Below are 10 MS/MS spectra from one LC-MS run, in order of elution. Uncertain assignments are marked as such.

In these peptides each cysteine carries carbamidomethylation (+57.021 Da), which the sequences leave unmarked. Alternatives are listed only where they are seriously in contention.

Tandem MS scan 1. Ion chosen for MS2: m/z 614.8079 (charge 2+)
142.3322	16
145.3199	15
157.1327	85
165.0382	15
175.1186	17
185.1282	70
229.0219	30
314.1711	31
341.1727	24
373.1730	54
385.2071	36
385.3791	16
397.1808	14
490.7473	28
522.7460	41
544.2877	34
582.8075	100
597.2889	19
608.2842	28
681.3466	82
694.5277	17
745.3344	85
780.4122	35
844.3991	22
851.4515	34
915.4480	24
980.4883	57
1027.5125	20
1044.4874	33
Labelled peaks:
157.1327 → a2+
175.1186 → y1+
185.1282 → b2+
314.1711 → b3+
341.1727 → y6-CH4SO++
373.1730 → y6++
385.2071 → b4+
490.7473 → y9-CH4SO++
522.7460 → y9++
582.8075 → precursor-CH4SO++
608.2842 → y5+
745.3344 → y6+
780.4122 → y7-CH4SO+
844.3991 → y7+
851.4515 → y8-CH4SO+
915.4480 → y8+
980.4883 → y9-CH4SO+
1044.4874 → y9+
Candidates:
1. AIEAVHNTAM(ox)R, very high, 99%
Explained intensity: 74%
Observed mass: 1227.601 Da

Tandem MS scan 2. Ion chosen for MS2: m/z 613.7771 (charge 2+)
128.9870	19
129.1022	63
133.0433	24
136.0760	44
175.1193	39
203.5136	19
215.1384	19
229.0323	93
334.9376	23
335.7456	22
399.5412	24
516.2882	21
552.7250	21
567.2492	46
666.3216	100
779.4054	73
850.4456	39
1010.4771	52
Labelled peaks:
133.0433 → imm(C(cam))
136.0760 → imm(Y)
175.1193 → y1+
567.2492 → y4+
666.3216 → y5+
779.4054 → y6+
850.4456 → y7+
1010.4771 → y8+
Candidates:
1. SECAIVYNDR, very high, 99%
Explained intensity: 56%
Observed mass: 1225.540 Da

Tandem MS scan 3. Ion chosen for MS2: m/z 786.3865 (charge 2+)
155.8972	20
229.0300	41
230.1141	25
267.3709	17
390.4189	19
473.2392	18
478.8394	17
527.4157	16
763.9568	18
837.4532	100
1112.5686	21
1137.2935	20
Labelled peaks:
230.1141 → b2+
473.2392 → y5+
837.4532 → y9+
1112.5686 → y12+
Candidates:
1. TQTESSTPPGIPGGSR, high, 90%
Explained intensity: 49%
Observed mass: 1570.758 Da

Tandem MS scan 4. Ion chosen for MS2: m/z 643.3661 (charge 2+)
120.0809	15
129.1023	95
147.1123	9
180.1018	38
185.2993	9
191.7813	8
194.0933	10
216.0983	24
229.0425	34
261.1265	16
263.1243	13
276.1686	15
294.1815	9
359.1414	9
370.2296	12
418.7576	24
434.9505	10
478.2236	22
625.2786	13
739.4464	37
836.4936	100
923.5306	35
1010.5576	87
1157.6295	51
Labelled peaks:
120.0809 → imm(F)
276.1686 → b2+
370.2296 → y7++
418.7576 → y8++
739.4464 → y7+
836.4936 → y8+
923.5306 → y9+
1010.5576 → y10+
1157.6295 → y11+
Candidates:
1. KFSSPPPLAVSR, high, 90%
Explained intensity: 54%
Observed mass: 1284.718 Da

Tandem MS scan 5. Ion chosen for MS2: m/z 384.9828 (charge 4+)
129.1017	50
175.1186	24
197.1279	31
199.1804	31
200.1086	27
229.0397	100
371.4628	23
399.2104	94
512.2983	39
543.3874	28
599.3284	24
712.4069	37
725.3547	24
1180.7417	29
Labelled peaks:
175.1186 → y1+
199.1804 → a2+
200.1086 → y3++
399.2104 → y3+
512.2983 → y4+
712.4069 → y6+
Candidates:
1. ILDKLELSLIHSR, high, 90%
Explained intensity: 45%
Observed mass: 1535.902 Da

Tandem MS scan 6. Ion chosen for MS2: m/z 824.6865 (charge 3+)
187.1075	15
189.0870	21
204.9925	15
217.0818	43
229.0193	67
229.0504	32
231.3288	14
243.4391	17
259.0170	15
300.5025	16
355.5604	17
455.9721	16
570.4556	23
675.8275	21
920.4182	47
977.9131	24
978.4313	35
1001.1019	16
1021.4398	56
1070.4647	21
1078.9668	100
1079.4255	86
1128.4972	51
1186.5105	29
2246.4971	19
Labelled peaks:
189.0870 → a2+
217.0818 → b2+
675.8275 → y11++
920.4182 → y15++
977.9131 → y16++
1021.4398 → y17++
1070.4647 → y18-NH3++
1078.9668 → y18++
1128.4972 → y19++
Candidates:
1. TDVDSDSWSEIREDDEAFEAR, high, 90%
Explained intensity: 47%
Observed mass: 2471.038 Da

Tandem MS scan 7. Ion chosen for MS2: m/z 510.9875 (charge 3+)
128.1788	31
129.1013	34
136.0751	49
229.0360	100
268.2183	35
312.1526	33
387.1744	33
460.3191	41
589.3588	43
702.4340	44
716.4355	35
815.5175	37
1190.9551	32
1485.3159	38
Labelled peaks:
129.1013 → y1-H2O+
136.0751 → imm(Y)
460.3191 → y4+
589.3588 → y5+
702.4340 → y6+
716.4355 → b6+
815.5175 → y7+
Candidates:
1. LTKYPLLLESIIK, high, 90%
Explained intensity: 48%
Observed mass: 1529.941 Da

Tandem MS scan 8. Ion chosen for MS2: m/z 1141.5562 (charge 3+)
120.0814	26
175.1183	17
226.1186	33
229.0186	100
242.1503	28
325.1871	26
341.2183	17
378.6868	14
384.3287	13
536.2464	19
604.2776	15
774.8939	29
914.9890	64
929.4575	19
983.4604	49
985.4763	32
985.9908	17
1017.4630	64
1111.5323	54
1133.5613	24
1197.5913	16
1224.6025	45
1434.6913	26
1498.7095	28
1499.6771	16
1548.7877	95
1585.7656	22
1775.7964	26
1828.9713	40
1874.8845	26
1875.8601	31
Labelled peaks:
120.0814 → imm(F)
175.1183 → y1+
325.1871 → internal VPQ
341.2183 → internal LLN
774.8939 → y13++
983.4604 → y8+
1111.5323 → y9+
1224.6025 → y10+
1434.6913 → y12-NH3+
1499.6771 → b14+
1548.7877 → y13+
1775.7964 → b16+
1874.8845 → b17+
Candidates:
1. VFGCDLGEHLLNSGFEVPQVLQSCTAFIER, low, 60%
Observed mass: 3421.647 Da

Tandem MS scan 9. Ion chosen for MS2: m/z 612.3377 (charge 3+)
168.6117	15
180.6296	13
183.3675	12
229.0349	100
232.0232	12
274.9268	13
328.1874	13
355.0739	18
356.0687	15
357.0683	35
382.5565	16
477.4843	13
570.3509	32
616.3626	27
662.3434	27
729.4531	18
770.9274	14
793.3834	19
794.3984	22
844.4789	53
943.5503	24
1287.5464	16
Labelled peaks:
328.1874 → internal VDI
616.3626 → y5+
662.3434 → b6+
729.4531 → y6+
793.3834 → b7+
844.4789 → y7+
943.5503 → y8+
Candidates:
1. DKSFLAMVVDIVQELK, high, 90%
Explained intensity: 35%
Observed mass: 1833.991 Da

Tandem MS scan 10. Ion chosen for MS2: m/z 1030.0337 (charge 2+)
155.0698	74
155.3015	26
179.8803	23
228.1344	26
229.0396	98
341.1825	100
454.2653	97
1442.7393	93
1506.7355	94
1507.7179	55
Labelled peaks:
228.1344 → internal VQ
341.1825 → b3+
454.2653 → b4+
1442.7393 → y14-CH4SO+
1506.7355 → y14+
Candidates:
1. (ac)-AVQLVPDSALGLLM(ox)MTEGR, low, 40%
2. (ac)-AVQLVPDSALGLLMM(ox)TEGR, very low, 20%
The fragments leave the site open.
Observed mass: 2058.053 Da

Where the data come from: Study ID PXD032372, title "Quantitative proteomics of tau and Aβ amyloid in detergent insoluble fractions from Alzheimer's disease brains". Sample organism: Homo sapiens. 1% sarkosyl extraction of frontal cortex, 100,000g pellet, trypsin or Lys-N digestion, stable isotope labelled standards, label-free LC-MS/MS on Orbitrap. Experimental condition: material: frontal cortex; clinical group: Alzheimer's disease. The peptides result from digestion with trypsin. Which instrument and fragmentation? Orbitrap Eclipse and HCD.